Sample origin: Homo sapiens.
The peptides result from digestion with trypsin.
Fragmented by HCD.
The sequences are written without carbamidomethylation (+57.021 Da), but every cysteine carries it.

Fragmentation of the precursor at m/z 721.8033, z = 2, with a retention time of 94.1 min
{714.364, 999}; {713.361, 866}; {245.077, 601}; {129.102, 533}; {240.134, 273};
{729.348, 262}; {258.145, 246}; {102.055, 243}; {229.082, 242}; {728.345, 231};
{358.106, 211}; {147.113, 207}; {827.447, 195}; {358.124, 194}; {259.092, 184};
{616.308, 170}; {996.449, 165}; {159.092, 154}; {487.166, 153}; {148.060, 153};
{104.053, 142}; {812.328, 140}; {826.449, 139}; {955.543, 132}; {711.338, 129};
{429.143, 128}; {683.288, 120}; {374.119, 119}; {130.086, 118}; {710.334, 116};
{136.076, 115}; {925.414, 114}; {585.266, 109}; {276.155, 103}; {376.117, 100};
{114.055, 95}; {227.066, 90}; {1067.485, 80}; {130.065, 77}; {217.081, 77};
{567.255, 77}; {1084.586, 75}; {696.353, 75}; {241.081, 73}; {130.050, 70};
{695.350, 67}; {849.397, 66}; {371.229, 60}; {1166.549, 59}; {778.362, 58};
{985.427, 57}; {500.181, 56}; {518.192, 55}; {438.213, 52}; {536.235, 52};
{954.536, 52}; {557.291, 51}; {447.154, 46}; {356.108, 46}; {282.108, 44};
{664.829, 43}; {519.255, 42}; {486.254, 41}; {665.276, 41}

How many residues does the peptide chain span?
Residue count: 12.

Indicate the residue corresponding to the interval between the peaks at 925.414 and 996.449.
For a gap of 71.035, the match is alanine (A), with residue mass 71.037.

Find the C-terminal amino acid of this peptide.
E, that is, glutamate.

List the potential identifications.
EDMAALEKDYEE [0.99]

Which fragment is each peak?
148.06: y1; 683.29: y5; 812.33: y6; 925.41: y7; 996.45: y8; 1067.49: y9; 245.08: b2; 376.12: b3; 447.15: b4; 518.19: b5; 130.05: y1-H2O; 259.09: y2-H2O; 665.28: y5-H2O; 227.07: b2-H2O; 358.11: b3-H2O; 429.14: b4-H2O; 500.18: b5-H2O; 985.43: b9-H2O; 102.06: a1; 217.08: a2; 371.23: internal LEK; 486.25: internal LEKD; 536.24: internal EKDY; 104.05: immonium M; 136.08: immonium Y

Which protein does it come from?
Tubulin alpha-1A chain (TUBA1A, Q71U36), residues 423 to 434; it is shared, with other genes numbering 3.

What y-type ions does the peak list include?
y1, y5, y6, y7, y8 and y9.

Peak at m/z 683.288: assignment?
What appears at m/z 683.288 is y5, namely the last 5 residues (KDYEE), charge 1+.